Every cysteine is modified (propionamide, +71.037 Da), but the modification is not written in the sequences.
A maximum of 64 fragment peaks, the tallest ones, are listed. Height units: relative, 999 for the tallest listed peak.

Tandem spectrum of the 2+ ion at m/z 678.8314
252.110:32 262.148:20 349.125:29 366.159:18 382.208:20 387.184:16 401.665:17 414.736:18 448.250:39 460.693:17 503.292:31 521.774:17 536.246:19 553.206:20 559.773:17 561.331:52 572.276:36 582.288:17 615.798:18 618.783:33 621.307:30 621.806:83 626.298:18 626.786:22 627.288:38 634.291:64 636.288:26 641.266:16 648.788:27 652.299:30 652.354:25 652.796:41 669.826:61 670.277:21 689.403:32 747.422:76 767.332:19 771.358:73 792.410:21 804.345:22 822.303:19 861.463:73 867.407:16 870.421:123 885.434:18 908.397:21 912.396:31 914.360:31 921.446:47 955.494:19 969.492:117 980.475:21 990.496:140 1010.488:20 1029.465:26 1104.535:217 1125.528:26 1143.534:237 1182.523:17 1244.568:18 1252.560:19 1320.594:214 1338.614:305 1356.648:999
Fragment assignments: {"634.291": "y5", "771.358": "y6 +H", "870.421": "y7 +V", "969.492": "y8 +V", "1143.534": "y9 +C", "572.276": "y9++", "621.806": "y10++ +V", "1010.488": "b8", "1125.528": "b9 +D", "1182.523": "b10 +G", "669.826": "precursor-H2O++", "1356.648": "precursor"}
Proposed sequence: NVCVVHCLDGR (near certain)
Modified residues: only the fixed ones; Chemical formula: C55H93N19O17S2; Error: +3.3 ppm; Explained intensity: 46%; Cleavages seen: 9 of 10; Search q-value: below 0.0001; Neutral mass: 1355.648 Da

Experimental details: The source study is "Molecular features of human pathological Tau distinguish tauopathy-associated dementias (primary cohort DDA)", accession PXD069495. The origin of the sample is Homo sapiens. Proteins were digested with trypsin. Data acquired on timsTOF Pro.